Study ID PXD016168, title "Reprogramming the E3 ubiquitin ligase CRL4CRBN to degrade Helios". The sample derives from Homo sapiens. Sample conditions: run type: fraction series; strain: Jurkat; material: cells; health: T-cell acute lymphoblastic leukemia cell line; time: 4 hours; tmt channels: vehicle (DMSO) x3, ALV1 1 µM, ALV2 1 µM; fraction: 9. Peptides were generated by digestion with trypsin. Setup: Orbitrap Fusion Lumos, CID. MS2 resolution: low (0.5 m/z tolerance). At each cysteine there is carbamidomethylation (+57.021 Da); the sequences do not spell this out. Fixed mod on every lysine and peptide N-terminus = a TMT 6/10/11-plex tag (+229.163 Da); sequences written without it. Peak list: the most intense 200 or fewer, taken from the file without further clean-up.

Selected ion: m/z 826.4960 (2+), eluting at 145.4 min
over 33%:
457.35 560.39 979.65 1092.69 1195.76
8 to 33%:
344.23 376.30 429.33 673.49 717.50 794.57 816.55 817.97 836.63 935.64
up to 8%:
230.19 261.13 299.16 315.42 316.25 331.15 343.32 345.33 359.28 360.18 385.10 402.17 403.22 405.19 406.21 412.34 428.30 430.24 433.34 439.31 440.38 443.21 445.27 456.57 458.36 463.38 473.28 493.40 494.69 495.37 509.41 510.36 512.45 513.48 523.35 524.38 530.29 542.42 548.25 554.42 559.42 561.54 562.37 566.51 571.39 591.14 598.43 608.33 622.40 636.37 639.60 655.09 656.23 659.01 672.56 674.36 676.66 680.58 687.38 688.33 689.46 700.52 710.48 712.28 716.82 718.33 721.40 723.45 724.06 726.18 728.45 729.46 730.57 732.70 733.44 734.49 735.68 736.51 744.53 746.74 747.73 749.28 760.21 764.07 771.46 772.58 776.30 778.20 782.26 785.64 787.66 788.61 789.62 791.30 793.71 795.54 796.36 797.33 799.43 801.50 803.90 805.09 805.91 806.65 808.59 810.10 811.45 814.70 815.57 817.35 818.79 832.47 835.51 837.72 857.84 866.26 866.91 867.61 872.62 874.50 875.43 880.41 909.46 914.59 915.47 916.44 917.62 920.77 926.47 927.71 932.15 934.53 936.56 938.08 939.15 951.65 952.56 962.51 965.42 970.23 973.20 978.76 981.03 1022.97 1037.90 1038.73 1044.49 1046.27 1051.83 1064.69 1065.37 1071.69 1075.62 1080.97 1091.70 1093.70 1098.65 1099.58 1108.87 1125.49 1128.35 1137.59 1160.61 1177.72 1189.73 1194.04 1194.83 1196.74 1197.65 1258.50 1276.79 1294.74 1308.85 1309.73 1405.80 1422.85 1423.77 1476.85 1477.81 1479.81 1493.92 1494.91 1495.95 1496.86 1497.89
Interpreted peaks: y1 at 376.30, y2 at 463.38, y3 at 560.39, y4 at 673.49, y5 at 836.63, y6 at 935.64, y7 at 1098.65, y8 at 1195.76, y9 at 1308.85, b1 at 344.23, b2 at 457.35, b3 at 554.42, b4 at 717.50, b5 at 816.55, b6 at 979.65, b7 at 1092.69, b9 at 1276.79, y3-H2O at 542.42, a1 at 316.25, a2 at 429.33, a4 at 689.46, a5 at 788.61, a6 at 951.65, a7 at 1064.69, b2 M+1 at 458.36, y3 M+1 at 561.54, y4 M+1 at 674.36, b4 M+1 at 718.33, b5 M+1 at 817.35, y5 M+1 at 837.72, y6 M+1 at 936.56, b7 M+1 at 1093.70, y7 M+1 at 1099.58, y8 M+1 at 1196.74, y9 M+1 at 1309.73
Sequence: NLPYVYIPSK
Certainty: 0.99
Other candidates: none
Monoisotopic mass: 1650.9751 Da
Mass error: +1.4 ppm
Protein: H/ACA ribonucleoprotein complex subunit 2 (NHP2, Q9NX24)
Observed mass: 1650.977 Da